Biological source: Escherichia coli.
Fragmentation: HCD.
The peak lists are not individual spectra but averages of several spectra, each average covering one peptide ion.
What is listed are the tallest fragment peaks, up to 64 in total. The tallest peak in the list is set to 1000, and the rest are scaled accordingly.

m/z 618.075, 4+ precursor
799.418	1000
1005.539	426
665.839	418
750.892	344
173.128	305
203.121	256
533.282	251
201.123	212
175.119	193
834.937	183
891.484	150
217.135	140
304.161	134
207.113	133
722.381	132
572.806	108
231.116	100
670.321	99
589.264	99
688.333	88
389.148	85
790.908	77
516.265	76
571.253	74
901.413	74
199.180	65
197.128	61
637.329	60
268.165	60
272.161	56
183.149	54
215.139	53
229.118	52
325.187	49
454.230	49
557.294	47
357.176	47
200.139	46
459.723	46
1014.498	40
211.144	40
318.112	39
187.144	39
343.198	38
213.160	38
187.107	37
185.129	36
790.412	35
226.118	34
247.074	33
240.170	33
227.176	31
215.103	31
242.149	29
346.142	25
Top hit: TVAAMDVLAPGIGEIIGGSQREER
Match confidence: 99%
Chemical formula: C104H177N31O36S
Monoisotopic mass: 2468.2693 Da
From protein: Asparagine--tRNA ligase (asnS, P0A8M0)
Species: Escherichia coli
Labelled peaks:
m/z 173.128: a2
m/z 175.119: y1
m/z 185.129: internal LA
m/z 187.107: internal DV-CO
m/z 199.180: internal II-CO
m/z 201.123: b2
m/z 213.160: internal VL
m/z 215.103: internal DV
m/z 226.118: internal APG
m/z 227.176: internal II
m/z 242.149: internal VAA
m/z 247.074: internal MD
m/z 268.165: internal PGI
m/z 272.161: b3
m/z 304.161: y2
m/z 318.112: internal AMD
m/z 325.187: b4-H2O
m/z 343.198: b4
m/z 346.142: internal MDV
m/z 357.176: internal GIGE
m/z 389.148: internal AAMD
m/z 454.230: internal PGIGE
m/z 459.723: y8++
m/z 516.265: y9++
m/z 533.282: y15+++
m/z 571.253: b6-H2O
m/z 572.806: y10++
m/z 589.264: b6
m/z 637.329: y11++
m/z 665.839: y12++
m/z 670.321: b7-H2O
m/z 688.333: b7
m/z 722.381: y13++
m/z 750.892: y14++
m/z 790.412: y15-H2O++
m/z 790.908: y15-NH3++
m/z 799.418: y15++
m/z 834.937: y16++
m/z 891.484: y17++
m/z 901.413: y8-NH3
m/z 1014.498: y9-NH3